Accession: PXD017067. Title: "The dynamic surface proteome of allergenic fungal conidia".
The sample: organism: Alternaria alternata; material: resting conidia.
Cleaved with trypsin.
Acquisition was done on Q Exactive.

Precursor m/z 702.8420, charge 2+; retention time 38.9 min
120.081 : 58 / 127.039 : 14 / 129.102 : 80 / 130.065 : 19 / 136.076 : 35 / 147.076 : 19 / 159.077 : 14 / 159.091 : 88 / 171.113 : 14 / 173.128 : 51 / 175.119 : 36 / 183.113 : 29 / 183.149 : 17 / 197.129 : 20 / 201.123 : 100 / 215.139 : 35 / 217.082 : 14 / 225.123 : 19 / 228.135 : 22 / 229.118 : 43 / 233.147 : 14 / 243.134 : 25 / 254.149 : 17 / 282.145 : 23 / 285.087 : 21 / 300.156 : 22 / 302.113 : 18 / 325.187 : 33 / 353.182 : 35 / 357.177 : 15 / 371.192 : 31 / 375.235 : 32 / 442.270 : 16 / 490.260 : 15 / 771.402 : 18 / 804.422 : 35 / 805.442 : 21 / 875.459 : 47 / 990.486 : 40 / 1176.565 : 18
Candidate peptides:
1) EVWDASNLDLSR	0.99
Mods: none | Elemental formula: C60H93N17O22 | Monoisotopic mass: 1403.6681 Da | Precursor mass error: +1.0 ppm | Matched intensity: 37% | Bonds covered: 7 of 11 | Order not shown by the fragments: E1-V2, S6-L8, L10-S11
Marked peaks:
175.119	y1
375.235	y3
490.260	y4
804.422	y7
875.459	y8
990.486	y9
1176.565	y10
229.118	b2
201.123	a2
159.091	imm(W)